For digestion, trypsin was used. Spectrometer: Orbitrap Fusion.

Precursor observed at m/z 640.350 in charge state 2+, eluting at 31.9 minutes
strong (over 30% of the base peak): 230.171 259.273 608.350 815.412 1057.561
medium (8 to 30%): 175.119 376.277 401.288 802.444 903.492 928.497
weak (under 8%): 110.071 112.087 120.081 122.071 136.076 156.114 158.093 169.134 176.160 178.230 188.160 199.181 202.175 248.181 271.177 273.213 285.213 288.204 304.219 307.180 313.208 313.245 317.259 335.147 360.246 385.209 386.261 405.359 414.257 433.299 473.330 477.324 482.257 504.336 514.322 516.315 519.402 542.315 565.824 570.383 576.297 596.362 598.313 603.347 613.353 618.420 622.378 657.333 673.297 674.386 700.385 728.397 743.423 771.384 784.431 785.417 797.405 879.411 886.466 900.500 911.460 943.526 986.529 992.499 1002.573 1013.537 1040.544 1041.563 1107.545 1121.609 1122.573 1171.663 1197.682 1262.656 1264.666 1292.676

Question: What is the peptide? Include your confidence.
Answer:
1. (tmt)-M(ox)TQASDIIR: 99%

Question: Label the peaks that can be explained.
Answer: immonium R-NH3 112.087; y1-NH3 158.093; y1 175.119; intact tag 230.171; y2-NH3 271.177; y2 288.204; y3 401.288; b2-CH4SO 414.257; y4 516.315; b3-CH4SO 542.315; y5 603.347; precursor-CH4SO++ 608.350; b4-CH4SO 613.353; y6 674.386; b5-CH4SO 700.385; y7-H2O 784.431; y7-NH3 785.417; y7 802.444; b6-CH4SO 815.412; b6 879.411; y8-NH3 886.466; y8 903.492; b7-CH4SO 928.497; b7 992.499

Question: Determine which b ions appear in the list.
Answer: b6 and b7.

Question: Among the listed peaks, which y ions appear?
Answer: y1, y2, y3, y4, y5, y6, y7 and y8.

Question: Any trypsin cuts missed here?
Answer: None were missed.

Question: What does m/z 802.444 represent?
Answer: Identity of m/z 802.444: y7 - the last 7 residues (QASDIIR), charge 1+.